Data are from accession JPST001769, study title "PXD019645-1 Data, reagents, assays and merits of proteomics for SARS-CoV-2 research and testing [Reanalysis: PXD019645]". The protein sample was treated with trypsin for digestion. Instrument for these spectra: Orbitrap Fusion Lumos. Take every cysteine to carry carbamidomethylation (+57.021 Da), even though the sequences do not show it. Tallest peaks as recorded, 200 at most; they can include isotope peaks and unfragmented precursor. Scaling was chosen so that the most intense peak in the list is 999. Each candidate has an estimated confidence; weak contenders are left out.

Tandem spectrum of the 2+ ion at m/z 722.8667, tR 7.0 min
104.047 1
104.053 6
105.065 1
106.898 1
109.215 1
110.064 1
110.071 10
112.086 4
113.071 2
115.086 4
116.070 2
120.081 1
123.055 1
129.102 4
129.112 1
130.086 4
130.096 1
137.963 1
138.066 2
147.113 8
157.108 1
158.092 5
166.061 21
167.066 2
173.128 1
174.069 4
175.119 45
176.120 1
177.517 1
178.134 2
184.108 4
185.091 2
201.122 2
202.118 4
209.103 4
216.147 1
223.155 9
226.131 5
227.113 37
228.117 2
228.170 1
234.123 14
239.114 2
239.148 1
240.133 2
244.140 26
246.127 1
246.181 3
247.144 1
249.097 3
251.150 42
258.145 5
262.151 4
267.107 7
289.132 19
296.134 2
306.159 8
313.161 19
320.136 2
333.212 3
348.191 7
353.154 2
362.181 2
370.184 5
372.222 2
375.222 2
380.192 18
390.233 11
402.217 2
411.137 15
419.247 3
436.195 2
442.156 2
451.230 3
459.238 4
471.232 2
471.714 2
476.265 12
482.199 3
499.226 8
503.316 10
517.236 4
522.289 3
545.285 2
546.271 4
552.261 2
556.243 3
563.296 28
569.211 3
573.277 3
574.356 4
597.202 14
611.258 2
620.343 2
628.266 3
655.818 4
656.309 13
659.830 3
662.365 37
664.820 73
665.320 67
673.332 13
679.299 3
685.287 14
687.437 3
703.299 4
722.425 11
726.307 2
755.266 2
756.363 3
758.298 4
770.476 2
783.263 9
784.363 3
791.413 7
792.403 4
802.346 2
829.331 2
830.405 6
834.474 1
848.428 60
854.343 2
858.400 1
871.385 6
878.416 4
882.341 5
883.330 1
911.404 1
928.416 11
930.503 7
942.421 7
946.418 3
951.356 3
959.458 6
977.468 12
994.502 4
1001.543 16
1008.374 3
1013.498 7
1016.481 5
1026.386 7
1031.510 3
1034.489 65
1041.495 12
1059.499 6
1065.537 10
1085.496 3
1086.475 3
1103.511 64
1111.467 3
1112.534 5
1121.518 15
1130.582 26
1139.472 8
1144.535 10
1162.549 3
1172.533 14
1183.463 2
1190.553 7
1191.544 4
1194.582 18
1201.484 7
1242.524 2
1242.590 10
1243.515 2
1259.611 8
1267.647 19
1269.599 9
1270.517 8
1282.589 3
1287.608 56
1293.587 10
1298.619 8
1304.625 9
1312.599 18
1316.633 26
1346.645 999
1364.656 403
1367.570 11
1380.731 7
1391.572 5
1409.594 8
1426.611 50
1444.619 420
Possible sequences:
* IHEACM(ox)LALGSVK (90%)
Elemental formula: C61H105N17O19S2
Mass error: -1.8 ppm
Intensity explained: 9%
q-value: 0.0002
Observed mass: 1443.719 Da
Order not fixed by the main ion series: I1-H2
Peak identities: y1 = 147.113, y2 = 246.181, y3 = 333.212, y4 = 390.233, y5 = 503.316, y6 = 574.356, y7 = 687.437, y8 = 834.474, y9 = 994.502, y10 = 1065.537, y11 = 1194.582, b2 = 251.150, b3 = 380.192, b4 = 451.230, b5 = 611.258, b6 = 758.298, b7 = 871.385, b7(2+) = 436.195, b8 = 942.421, b8(2+) = 471.714, b10 = 1112.534, b12 = 1298.619, y1-18 = 129.102, y1-17 = 130.086, y2-18 = 228.170, y4-18 = 372.222, y8-64 = 770.476, y9-64 = 930.503, y9-17 = 977.468, y10-64 = 1001.543, y11-64 = 1130.582, y12-64 = 1267.647, b3-18 = 362.181, b8-64 = 878.416, a2 = 223.155, imm M = 104.053, imm H = 110.071